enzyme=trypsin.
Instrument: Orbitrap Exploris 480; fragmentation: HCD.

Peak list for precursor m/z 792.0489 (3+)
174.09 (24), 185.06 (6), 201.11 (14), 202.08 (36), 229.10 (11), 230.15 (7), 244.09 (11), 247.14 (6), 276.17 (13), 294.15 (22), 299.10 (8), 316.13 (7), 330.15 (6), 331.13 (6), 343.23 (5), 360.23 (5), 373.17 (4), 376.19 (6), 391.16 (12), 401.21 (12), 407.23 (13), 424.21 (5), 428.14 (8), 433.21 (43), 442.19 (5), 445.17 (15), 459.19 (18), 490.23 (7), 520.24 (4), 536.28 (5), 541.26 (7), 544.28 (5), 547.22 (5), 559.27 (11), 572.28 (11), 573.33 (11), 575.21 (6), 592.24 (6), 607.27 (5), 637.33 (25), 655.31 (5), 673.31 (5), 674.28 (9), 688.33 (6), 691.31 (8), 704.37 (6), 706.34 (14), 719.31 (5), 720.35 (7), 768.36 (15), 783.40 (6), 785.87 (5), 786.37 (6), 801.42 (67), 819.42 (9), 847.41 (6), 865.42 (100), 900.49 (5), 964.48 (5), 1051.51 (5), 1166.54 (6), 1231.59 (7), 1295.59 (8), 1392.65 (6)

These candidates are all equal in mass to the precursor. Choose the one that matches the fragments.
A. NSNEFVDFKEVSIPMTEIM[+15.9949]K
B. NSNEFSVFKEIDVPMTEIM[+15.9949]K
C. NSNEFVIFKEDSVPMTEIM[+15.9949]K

NSNEFVIFKEDSVPMTEIM[+15.9949]K, candidate C. The b and y ions that match come to 14 for A, 12 for B and 17 for C.

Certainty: 0.99
Peak identities:
294.15,y2
407.23,y3
536.28,y4
637.33,y5
768.36,y6
865.42,y7
433.21,y7^2
964.48,y8
1051.51,y9
1166.54,y10
1295.59,y11
785.87,y13^2
202.08,b2
316.13,b3
445.17,b4
592.24,b5
691.31,b6
230.15,y2-CH4SO
343.23,y3-CH4SO
704.37,y6-CH4SO
801.42,y7-CH4SO
847.41,y7-H2O
401.21,y7-CH4SO^2
424.21,y7-H2O^2
900.49,y8-CH4SO
1231.59,y11-CH4SO
185.06,b2-NH3
299.10,b3-NH3
428.14,b4-NH3
575.21,b5-NH3
674.28,b6-NH3
1392.65,b12-H2O
174.09,a2
786.37,precursor-NH3^3
201.11,internal-PM-CO
229.10,internal-PM
244.09,internal-NE
247.14,internal-FV
276.17,internal-FK
330.15,internal-PMT
331.13,internal-SNE
360.23,internal-FVI
373.17,internal-KED
376.19,internal-EFV
391.16,internal-NEF
459.19,internal-PMTE
490.23,internal-NEFV
572.28,internal-PMTEI
719.31,internal-PMTEIM[+15.9949]